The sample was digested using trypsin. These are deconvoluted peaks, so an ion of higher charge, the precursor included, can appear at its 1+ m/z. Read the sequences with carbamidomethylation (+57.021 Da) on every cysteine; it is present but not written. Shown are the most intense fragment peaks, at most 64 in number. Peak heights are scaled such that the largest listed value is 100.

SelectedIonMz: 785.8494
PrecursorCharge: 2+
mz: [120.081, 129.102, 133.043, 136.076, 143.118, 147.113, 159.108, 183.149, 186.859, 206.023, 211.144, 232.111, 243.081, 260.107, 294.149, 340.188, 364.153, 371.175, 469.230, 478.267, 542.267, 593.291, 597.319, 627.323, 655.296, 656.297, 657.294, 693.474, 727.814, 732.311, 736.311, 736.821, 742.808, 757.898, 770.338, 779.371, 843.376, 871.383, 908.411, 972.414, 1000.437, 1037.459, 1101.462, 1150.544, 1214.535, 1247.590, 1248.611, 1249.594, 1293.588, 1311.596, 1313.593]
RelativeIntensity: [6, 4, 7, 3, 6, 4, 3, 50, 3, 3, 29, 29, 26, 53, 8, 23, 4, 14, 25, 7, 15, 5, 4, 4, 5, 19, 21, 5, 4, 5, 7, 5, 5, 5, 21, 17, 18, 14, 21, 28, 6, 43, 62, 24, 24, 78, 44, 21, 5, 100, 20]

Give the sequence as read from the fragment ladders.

Converting the precursor at m/z 785.8494 (2+) to neutral mass gives 1569.684 Da.

Stepping through the y ions from the C-terminus, beginning from water plus a proton (19.018):
y1 147.113: +128.095 = K
y2 294.149: +147.036 = M(+15.99)
y4 542.267: +248.118 = possibly F + T (order not shown)
y5 657.294: +115.027 = D
y6 843.376: +186.082 = W
y7 972.414: +129.038 = E
y8 1101.462: +129.048 = E
y9 1214.535: +113.073 = L/I
y10 1311.596: +97.061 = P
Difference between MH+ and the last y ion: 259.10 = possibly C(+57.02) + V, or M + Q (order not shown)

These steps get as far as <gap 259.10>PLEEWD<gap 248.118>M[Oxidation]K, leaving the gaps open. Mass does not tell L from I, so L stands for either.

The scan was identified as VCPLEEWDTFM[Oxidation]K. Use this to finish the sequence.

- VC[Carbamidomethyl]: calculated 259.099, observed 259.10
- TF: calculated 248.116, observed 248.118
Peptide mass: 1569.684 Da (calculated).

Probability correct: 99%
Peak annotations: 147.11 y1, 294.15 y2, 542.27 y4, 657.29 y5, 843.38 y6, 972.41 y7, 1101.46 y8, 1214.54 y9, 1311.60 y10, 656.30 y10^2, 736.31 y11^2, 260.11 b2, 129.10 y1-18, 478.27 y4-64, 593.29 y5-64, 779.37 y6-64, 908.41 y7-64, 1037.46 y8-64, 1150.54 y9-64, 1247.59 y10-64, 1293.59 y10-18, 727.81 y11-17^2, 232.11 a2, 183.15 internal PL-28, 211.14 internal PL, 340.19 internal PLE, 364.15 internal DTF, 371.18 internal CPL, 469.23 internal PLEE, 770.34 internal PLEEWD, 120.08 F immonium, 133.04 C(cam) immonium